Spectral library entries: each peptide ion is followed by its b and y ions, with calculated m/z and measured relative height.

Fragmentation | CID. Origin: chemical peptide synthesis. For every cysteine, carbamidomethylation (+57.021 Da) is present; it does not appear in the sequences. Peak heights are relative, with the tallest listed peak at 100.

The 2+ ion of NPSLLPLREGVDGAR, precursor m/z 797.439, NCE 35
<246.156, 2> y2; <299.135, 3> b3; <303.178, 60> y3
<352.172, 2> y7(2+); <412.219, 3> b4; <418.204, 6> y4
<430.223, 2> y8(2+); <446.274, 9> b8(2+); <510.795, 3> b9(2+)
<517.273, 5> y5; <525.303, 5> b5; <535.291, 7> y10(2+)
<539.306, 3> b10(2+); <574.294, 15> y6; <591.833, 2> y11(2+)
<622.356, 2> b6; <646.354, 2> b12(2+); <648.375, 5> y12(2+)
<674.865, 8> b13(2+); <691.891, 55> y13(2+); <703.337, 7> y7
<710.383, 9> b14(2+); <735.440, 3> b7; <740.418, 10> y14(2+)
<859.438, 1> y8; <891.541, 6> b8; <972.522, 2> y9
<1020.584, 10> b9; <1069.575, 6> y10; <1077.605, 3> b10
<1176.674, 6> b11; <1291.700, 100> b12; <1348.722, 14> b13
<1419.759, 8> b14

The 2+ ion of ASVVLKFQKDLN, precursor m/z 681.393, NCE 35
<246.145, 5> y2; <258.145, 12> b3; <357.213, 34> b4
<361.172, 2> y3; <437.263, 2> b8(2+); <446.748, 7> y7(2+)
<470.297, 27> b5; <489.267, 28> y4; <501.311, 7> b9(2+)
<503.290, 8> y8(2+); <552.824, 14> y9(2+); <558.824, 47> b10(2+)
<598.392, 13> b6; <602.358, 33> y10(2+); <615.366, 100> b11(2+)
<617.325, 20> y5; <645.874, 16> y11(2+); <745.461, 27> b7
<764.394, 79> y6; <873.519, 60> b8; <892.489, 57> y7
<1001.614, 14> b9; <1005.573, 35> y8; <1104.641, 10> y9
<1116.641, 14> b10; <1203.710, 1> y10; <1229.725, 1> b11

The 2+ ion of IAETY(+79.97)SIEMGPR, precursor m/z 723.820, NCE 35
<272.172, 19> y2; <314.171, 14> b3; <329.193, 61> y3
<351.684, 5> y6(2+); <395.200, 2> y7(2+); <415.219, 10> b4
<460.234, 75> y4; <516.715, 5> y8(2+); <567.238, 48> y9(2+)
<589.276, 85> y5; <631.760, 100> y10(2+); <658.248, 39> b5
<667.278, 44> y11(2+); <702.360, 83> y6; <745.280, 12> b6
<789.392, 45> y7; <858.365, 18> b7; <987.407, 43> b8
<1032.422, 46> y8; <1118.448, 29> b9; <1133.470, 64> y9
<1175.469, 12> b10; <1262.512, 6> y10; <1272.522, 6> b11
<1333.549, 2> y11

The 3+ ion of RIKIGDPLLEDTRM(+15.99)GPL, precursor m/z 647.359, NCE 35
<229.155, 5> y2; <270.192, 3> b2; <284.700, 2> b5(2+)
<286.176, 3> y3; <342.214, 16> b6(2+); <345.684, 1> y6(2+)
<390.740, 2> b7(2+); <398.287, 4> b3; <403.197, 4> y7(2+)
<433.212, 8> y4; <447.282, 33> b8(2+); <467.719, 6> y8(2+)
<503.824, 23> b9(2+); <511.371, 10> b4; <524.261, 13> y9(2+)
<568.393, 38> b5; <580.803, 5> y10(2+); <589.313, 14> y5
<625.859, 100> b11(2+); <629.329, 74> y11(2+); <676.383, 3> b12(2+)
<683.420, 38> b6; <686.842, 2> y12(2+); <690.360, 22> y6
<715.353, 1> y13(2+); <754.433, 20> b13(2+); <771.895, 1> y14(2+)
<780.473, 4> b7; <805.387, 25> y7; <827.951, 9> b14(2+)
<835.943, 2> y15(2+); <856.462, 28> b15(2+); <892.485, 1> y16(2+)
<893.557, 6> b8; <904.988, 5> b16(2+); <934.430, 37> y8
<1006.641, 4> b9; <1047.514, 23> y9; <1257.651, 5> y11

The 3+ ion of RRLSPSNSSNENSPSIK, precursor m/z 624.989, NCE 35
<257.166, 1> b4(2+); <260.197, 6> y2; <313.210, 2> b2
<347.229, 4> y3; <349.209, 2> b6(2+); <406.230, 6> b7(2+)
<426.294, 5> b3; <444.282, 24> y4; <449.746, 3> b8(2+)
<488.241, 2> y9(2+); <493.262, 4> b9(2+); <513.326, 3> b4
<531.314, 7> y5; <550.284, 8> b10(2+); <588.778, 1> y11(2+)
<610.378, 3> b5; <614.805, 57> b11(2+); <645.357, 12> y6
<671.827, 35> b12(2+); <680.821, 8> y13(2+); <697.410, 6> b6
<715.343, 57> b13(2+); <724.337, 2> y14(2+); <763.869, 3> b14(2+)
<774.399, 8> y7; <807.385, 100> b15(2+); <811.453, 2> b7
<863.927, 69> b16(2+); <888.442, 8> y8; <898.485, 3> b8
<975.474, 6> y9; <1062.506, 5> y10

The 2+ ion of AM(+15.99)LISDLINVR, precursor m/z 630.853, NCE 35
<219.080, 15> b2; <274.187, 5> y2; <332.164, 34> b3
<388.230, 28> y3; <445.248, 24> b4; <501.314, 23> y4
<521.816, 3> y9(2+); <532.280, 6> b5; <595.334, 4> y10(2+)
<614.398, 12> y5; <647.307, 4> b6; <729.425, 20> y6
<760.391, 13> b7; <816.457, 100> y7; <873.475, 19> b8
<929.541, 39> y8; <987.518, 4> b9; <1042.625, 42> y9
<1086.586, 7> b10

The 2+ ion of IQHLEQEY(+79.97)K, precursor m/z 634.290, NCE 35
<242.150, 7> b2; <379.209, 16> b3; <390.142, 26> y2
<492.293, 9> b4; <513.718, 100> y7(2+); <519.185, 5> y3
<561.237, 2> b8(2+); <577.748, 7> y8(2+); <621.336, 10> b5
<647.244, 2> y4; <749.394, 4> b6; <776.286, 11> y5
<878.437, 21> b7; <889.370, 31> y6; <1026.429, 61> y7
<1121.466, 7> b8

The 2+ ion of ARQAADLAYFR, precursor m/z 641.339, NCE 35
<228.146, 4> b2; <322.187, 3> y2; <356.204, 3> b3
<399.217, 1> b8(2+); <463.740, 1> y8(2+); <480.749, 2> b9(2+)
<485.251, 4> y3; <498.278, 2> b5; <527.769, 9> y9(2+)
<554.283, 3> b10(2+); <556.288, 7> y4; <605.820, 5> y10(2+)
<613.305, 100> b6; <669.372, 63> y5; <726.389, 4> b7
<784.399, 6> y6; <797.426, 10> b8; <855.436, 7> y7
<926.473, 9> y8; <960.490, 11> b9; <1054.532, 11> y9
<1107.558, 6> b10

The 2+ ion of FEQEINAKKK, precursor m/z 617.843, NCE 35
<275.208, 35> y2; <277.118, 73> b2; <294.695, 3> y5(2+)
<351.237, 8> y6(2+); <403.303, 24> y3; <405.177, 22> b3
<415.758, 11> y7(2+); <474.340, 35> y4; <479.788, 100> y8(2+)
<480.743, 27> b8(2+); <534.219, 51> b4; <544.309, 57> y9(2+)
<544.790, 27> b9(2+); <588.383, 76> y5; <647.304, 14> b5
<701.467, 54> y6; <761.346, 11> b6; <830.509, 65> y7
<832.384, 22> b7; <958.568, 46> y8; <960.479, 30> b8
<1087.611, 3> y9; <1088.573, 73> b9

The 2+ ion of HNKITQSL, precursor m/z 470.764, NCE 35
<219.134, 37> y2; <252.109, 43> b2; <297.672, 3> b5(2+)
<347.193, 13> y3; <361.701, 27> b6(2+); <380.204, 17> b3
<405.217, 63> b7(2+); <448.240, 57> y4; <493.288, 20> b4
<561.324, 7> y5; <594.336, 23> b5; <689.419, 53> y6
<722.394, 50> b6; <803.462, 100> y7

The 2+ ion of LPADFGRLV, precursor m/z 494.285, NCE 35
<211.144, 6> b2; <231.170, 38> y2; <282.181, 3> b3
<379.203, 4> b7(2+); <387.271, 1> y3; <397.208, 7> b4
<435.745, 50> b8(2+); <437.743, 100> y8(2+); <444.293, 10> y4
<544.277, 2> b5; <591.361, 13> y5; <601.298, 2> b6
<706.388, 13> y6; <777.425, 22> y7; <870.483, 33> b8
<874.478, 6> y8

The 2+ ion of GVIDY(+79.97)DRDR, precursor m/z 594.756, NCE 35
<175.119, 7> y1; <270.181, 4> b3; <290.146, 8> y2
<385.208, 3> b4; <402.655, 49> y5(2+); <446.247, 11> y3
<460.169, 17> y6(2+); <507.700, 5> b8(2+); <516.711, 100> y7(2+)
<561.274, 8> y4; <566.245, 8> y8(2+); <628.238, 2> b5
<743.265, 10> b6; <804.304, 20> y5; <899.366, 3> b7
<919.331, 37> y6; <1014.393, 31> b8; <1032.415, 22> y7

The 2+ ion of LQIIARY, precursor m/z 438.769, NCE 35
<182.081, 5> y1; <242.150, 61> b2; <338.182, 4> y2
<348.232, 11> b6(2+); <355.234, 22> b3; <382.227, 4> y6(2+)
<409.219, 13> y3; <468.318, 4> b4; <522.303, 39> y4
<539.355, 2> b5; <635.388, 100> y5; <695.456, 7> b6
<763.446, 1> y6